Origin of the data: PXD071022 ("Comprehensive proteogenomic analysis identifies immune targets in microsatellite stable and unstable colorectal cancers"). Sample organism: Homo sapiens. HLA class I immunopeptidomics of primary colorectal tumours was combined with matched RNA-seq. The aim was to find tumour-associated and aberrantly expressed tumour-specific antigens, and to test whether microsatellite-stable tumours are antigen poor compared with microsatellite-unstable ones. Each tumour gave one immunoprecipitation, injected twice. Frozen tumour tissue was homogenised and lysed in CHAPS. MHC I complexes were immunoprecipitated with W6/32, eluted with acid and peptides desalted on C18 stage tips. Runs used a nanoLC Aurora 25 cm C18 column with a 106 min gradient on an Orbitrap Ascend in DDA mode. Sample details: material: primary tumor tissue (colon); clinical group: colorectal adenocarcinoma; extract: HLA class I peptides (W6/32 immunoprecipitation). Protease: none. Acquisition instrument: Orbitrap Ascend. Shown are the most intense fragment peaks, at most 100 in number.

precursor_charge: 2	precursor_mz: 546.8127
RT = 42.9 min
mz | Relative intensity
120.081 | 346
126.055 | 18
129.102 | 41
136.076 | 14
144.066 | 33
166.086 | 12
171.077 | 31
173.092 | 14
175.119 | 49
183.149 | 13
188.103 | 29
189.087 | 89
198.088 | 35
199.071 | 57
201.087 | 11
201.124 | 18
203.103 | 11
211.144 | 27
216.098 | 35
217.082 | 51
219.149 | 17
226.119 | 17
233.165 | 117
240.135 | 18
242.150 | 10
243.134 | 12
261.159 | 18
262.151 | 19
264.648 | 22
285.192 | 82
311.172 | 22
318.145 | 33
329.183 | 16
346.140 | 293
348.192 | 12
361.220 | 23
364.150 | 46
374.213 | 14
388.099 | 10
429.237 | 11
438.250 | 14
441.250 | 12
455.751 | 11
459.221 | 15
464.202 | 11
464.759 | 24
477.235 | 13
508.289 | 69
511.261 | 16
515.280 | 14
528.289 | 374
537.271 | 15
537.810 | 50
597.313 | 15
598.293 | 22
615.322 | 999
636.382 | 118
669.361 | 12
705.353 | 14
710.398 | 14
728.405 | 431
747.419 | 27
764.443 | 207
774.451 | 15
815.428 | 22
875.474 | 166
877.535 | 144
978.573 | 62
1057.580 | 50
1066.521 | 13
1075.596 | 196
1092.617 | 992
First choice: NTIQKFVSR
Est. probability: 0.99
Calculated monoisotopic mass: 1091.6087 Da
Error: +1.9 ppm
Backbone bonds with an ion: 8 of 8
From protein: Mitogen-activated protein kinase kinase kinase 1 (MAP3K1, Q13233)
Protein positions: 406-414
Protein's organism: Homo sapiens
Order not fixed by the main ion series: none
Assignments:
- 120.081: Imm-F
- 175.119: y1
- 188.103: a2
- 198.088: b2-H2O
- 199.071: b2-NH3
- 216.098: b2
- 262.151: y2
- 311.172: b3-H2O
- 329.183: b3
- 361.220: y3
- 374.213: y6-NH3++
- 508.289: y4
- 537.810: precursor-H2O++
- 636.382: y5
- 747.419: y6-NH3
- 764.443: y6
- 978.573: y8
- 1092.617: precursor